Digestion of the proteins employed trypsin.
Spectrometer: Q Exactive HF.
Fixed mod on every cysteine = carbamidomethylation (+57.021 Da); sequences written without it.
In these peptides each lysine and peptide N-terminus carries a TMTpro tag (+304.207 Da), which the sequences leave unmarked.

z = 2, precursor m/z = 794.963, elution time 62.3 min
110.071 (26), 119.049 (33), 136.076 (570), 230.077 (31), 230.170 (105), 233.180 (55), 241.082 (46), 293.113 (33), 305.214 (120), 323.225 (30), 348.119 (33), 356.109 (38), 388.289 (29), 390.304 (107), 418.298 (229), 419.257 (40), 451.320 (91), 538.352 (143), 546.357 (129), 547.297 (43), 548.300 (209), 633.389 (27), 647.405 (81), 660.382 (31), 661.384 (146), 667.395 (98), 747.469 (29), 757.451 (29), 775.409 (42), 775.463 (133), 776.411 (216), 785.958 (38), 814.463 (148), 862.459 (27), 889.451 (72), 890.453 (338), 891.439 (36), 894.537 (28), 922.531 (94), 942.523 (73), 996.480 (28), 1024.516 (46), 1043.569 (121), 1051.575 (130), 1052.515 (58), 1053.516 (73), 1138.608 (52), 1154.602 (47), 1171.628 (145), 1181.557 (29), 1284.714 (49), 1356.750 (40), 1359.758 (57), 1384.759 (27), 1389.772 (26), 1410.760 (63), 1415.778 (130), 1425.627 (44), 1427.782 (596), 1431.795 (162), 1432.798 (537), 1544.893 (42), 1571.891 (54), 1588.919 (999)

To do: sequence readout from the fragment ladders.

The uncharged mass of the precursor at m/z 794.963 (2+) is 1587.911 Da.

Start at 19.018 (water plus a proton) and follow the y series from the C-terminus:
y1 451.320: +432.302 = K(+304.21)
y2 538.352: +87.032 = S
y3 667.395: +129.043 = E
y4 814.463: +147.068 = F
y5 942.523: +128.060 = Q
y6 1043.569: +101.046 = T
y7 1171.628: +128.059 = Q
Delta (MH+ - last y): 417.29 = L/I with the terminal +304.21

b series read N-terminus first; origin at a proton (1.007):
b1 418.298: +417.291 = L/I with the terminal +304.21
b2 546.357: +128.059 = Q
b3 647.405: +101.048 = T
b4 775.463: +128.058 = Q
b5 922.531: +147.068 = F
b6 1051.575: +129.044 = E
b7 1138.608: +87.033 = S
Interval from the last b ion to the full peptide (MH+ less H2O): 432.30 = K(+304.21)

IQTQFESK, calculated mass 1587.912 Da, is the peptide that was matched. The mass differences alone cannot distinguish L from I.

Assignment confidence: near certain
Interpreted peaks: {"cleaved tag": 305.214, "a1+": 390.304, "b1+": 418.298, "y1+": 451.320, "y2+": 538.352, "b2+": 546.357, "b3+": 647.405, "y3+": 667.395, "a4+": 747.469, "b4-H2O+": 757.451, "b4+": 775.463, "precursor-H2O++": 785.958, "y4+": 814.463, "a5+": 894.537, "b5+": 922.531, "y5+": 942.523, "y6+": 1043.569, "b6+": 1051.575, "b7+": 1138.608, "y7-NH3+": 1154.602, "y7+": 1171.628, "precursor+": 1588.919}